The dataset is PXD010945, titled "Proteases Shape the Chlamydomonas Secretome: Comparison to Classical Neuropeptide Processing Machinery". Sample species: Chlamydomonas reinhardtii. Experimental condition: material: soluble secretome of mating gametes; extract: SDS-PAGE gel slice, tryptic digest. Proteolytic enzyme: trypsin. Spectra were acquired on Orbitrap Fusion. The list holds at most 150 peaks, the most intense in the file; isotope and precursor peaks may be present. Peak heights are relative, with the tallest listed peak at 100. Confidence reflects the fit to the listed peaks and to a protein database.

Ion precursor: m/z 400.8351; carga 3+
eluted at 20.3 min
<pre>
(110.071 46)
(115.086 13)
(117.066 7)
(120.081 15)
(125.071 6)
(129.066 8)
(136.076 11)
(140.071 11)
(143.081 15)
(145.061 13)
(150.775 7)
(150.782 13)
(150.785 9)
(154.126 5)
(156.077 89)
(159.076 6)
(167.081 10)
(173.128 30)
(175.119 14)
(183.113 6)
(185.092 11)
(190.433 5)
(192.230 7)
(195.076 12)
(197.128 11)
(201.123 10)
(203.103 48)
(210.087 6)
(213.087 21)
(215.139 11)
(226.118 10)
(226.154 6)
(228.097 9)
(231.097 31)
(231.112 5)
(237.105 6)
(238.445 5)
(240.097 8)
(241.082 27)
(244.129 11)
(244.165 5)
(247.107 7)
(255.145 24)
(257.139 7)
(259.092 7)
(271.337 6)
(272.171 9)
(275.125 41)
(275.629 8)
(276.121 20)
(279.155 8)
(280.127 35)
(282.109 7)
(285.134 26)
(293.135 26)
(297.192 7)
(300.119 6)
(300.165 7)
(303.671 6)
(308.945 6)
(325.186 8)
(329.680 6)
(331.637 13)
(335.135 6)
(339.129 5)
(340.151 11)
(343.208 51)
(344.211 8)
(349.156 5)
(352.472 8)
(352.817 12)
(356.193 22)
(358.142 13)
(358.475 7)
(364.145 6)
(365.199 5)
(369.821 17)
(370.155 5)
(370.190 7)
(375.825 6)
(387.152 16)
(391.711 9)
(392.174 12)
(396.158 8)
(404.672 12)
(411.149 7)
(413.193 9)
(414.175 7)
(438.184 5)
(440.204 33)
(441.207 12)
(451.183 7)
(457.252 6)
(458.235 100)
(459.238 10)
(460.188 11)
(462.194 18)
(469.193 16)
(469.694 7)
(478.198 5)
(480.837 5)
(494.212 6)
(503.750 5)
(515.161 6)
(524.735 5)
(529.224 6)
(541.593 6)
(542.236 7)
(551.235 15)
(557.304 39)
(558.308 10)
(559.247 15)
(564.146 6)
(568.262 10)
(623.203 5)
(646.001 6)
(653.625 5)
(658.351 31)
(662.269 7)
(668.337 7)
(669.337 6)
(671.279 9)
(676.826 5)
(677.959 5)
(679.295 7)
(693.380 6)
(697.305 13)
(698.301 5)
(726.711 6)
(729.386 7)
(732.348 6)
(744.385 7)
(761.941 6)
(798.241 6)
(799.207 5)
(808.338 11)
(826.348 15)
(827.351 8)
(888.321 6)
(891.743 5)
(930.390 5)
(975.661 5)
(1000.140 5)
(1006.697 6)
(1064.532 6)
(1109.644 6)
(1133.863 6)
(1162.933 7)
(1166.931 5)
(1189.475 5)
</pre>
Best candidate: GSTEEEQFHH
Posterior probability: 99%
Formula: C50H69N15O20
Calculated monoisotopic mass: 1199.4843 Da
Precursor error: -0.7 ppm
Explained intensity: 27%
Bonds covered: 8 of 9
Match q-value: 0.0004
Peak identities: 156.077 [y1] | 293.135 [y2] | 440.204 [y3] | 568.262 [y4] | 697.305 [y5] | 349.156 [y5^2] | 826.348 [y6] | 478.198 [y7^2] | 352.817 [y8^3] | 145.061 [b2] | 275.125 [y2-H2O] | 551.235 [y4-NH3] | 276.121 [y4-NH3^2] | 679.295 [y5-H2O] | 340.151 [y5-H2O^2] | 808.338 [y6-H2O] | 404.672 [y6-H2O^2] | 469.193 [y7-H2O^2] | 228.097 [b3-H2O] | 117.066 [a2] | 387.152 [internal EEQ] | 413.193 [internal QFH] | 542.236 [internal EQFH] | 110.071 [imm H] | 120.081 [imm F] | 441.207 [y3 M+1] | 469.694 [y7-H2O^2 M+1] | 827.351 [y6 M+1]